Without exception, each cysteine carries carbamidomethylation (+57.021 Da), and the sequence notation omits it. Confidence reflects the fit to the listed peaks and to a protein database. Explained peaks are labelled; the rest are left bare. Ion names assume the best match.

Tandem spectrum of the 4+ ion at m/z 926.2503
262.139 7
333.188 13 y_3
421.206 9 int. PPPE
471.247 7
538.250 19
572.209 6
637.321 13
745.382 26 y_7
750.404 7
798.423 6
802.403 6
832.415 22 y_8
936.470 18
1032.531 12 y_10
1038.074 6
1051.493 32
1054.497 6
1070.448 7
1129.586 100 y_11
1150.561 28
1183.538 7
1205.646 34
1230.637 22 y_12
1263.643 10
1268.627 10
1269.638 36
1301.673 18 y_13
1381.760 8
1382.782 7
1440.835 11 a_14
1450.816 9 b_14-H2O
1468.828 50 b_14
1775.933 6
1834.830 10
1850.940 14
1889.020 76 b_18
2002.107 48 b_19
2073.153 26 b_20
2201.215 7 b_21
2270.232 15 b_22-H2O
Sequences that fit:
#1 LLVSPRPPSPVTHSPPPEIAQSLATPSLSPSLDSAR, probability 0.90
Formula: C164H269N45O52
Error: -1.8 ppm
Matched intensity: 60%
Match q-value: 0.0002
From protein: Dihydrolipoyllysine-residue succinyltransferase component of 2-oxoglutarate dehydrogenase complex, mitochondrial (A0A3Q0KJW2)
Position in protein: 158-193

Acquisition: The sample was prepared from Schistosoma mansoni. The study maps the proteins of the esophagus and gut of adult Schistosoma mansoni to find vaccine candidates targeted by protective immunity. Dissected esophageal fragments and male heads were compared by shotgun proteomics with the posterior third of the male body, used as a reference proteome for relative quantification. The sample: material: male head; time: adult, 45 days after mouse infection; sex: male. Proteolysis was carried out with trypsin.